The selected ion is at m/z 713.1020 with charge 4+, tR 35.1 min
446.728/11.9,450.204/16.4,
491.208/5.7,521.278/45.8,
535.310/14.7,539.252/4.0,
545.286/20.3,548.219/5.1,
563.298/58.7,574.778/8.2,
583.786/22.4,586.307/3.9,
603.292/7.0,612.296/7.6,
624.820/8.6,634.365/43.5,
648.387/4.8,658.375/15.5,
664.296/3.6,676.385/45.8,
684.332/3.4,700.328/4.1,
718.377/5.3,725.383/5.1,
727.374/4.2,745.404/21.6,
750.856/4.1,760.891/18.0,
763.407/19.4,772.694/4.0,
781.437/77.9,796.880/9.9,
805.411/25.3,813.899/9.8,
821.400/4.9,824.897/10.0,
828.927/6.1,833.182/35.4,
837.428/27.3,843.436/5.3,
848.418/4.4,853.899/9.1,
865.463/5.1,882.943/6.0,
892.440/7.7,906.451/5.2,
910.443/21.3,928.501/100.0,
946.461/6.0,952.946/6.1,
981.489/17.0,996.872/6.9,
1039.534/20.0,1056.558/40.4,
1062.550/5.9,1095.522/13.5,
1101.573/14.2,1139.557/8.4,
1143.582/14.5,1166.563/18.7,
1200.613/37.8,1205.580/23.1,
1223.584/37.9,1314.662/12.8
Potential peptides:
1) HTGPGILSM(ox)ANAGPNTNGSQFFIC(pam)TVK: 70%
Peak labels: 521.278 -> y4, 634.365 -> y5, 781.437 -> y6, 928.501 -> y7, 1056.558 -> y8, 1143.582 -> y9, 1200.613 -> y10, 1314.662 -> y11, 813.899 -> y14++, 450.204 -> b5, 563.298 -> b6, 676.385 -> b7, 763.407 -> b8, 910.443 -> b9, 981.489 -> b10, 1095.522 -> b11, 1166.563 -> b12, 583.786 -> b12++, 1223.584 -> b13, 612.296 -> b13++, 853.899 -> b18++, 1039.534 -> y8-NH3, 545.286 -> b6-H2O, 658.375 -> b7-H2O, 745.404 -> b8-H2O, 892.440 -> b9-H2O, 446.728 -> b9-H2O++, 539.252 -> b11-H2O++, 574.778 -> b12-H2O++, 1205.580 -> b13-H2O, 603.292 -> b13-H2O++, 952.946 -> b20-NH3++, 648.387 -> a7

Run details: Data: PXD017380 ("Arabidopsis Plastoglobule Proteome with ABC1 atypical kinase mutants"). organism=Arabidopsis thaliana. The sample: strain: Col-0; time: 2.5 weeks growth; medium: soil, 16 hour photoperiod. Digestion protease: trypsin. The measurements were made on Q Exactive.